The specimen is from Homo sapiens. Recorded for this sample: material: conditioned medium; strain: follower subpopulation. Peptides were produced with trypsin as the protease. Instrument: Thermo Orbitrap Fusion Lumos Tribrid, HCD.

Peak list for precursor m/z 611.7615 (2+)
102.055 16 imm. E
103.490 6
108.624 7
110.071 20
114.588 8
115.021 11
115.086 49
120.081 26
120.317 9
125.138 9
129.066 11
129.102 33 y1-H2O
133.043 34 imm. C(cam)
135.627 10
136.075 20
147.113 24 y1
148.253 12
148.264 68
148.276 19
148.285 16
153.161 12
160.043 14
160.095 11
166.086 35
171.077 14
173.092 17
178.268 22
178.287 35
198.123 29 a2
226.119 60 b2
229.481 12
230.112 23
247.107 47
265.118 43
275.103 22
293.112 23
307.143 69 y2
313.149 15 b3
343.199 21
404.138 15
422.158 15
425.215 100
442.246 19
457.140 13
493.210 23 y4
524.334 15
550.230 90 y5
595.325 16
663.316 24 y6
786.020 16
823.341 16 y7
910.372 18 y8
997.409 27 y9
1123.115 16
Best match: PQSSC[Carbamidomethyl]LGGEC[Carbamidomethyl]K - 0.99
Formula: C47H79N15O19S2 | Error: -2.7 ppm | Bond coverage: 8 of 10 | From protein: Latent-transforming growth factor beta-binding protein 2 (LTBP2, Q14767) | Residues: 1142-1152 | Observed mass: 1221.508 Da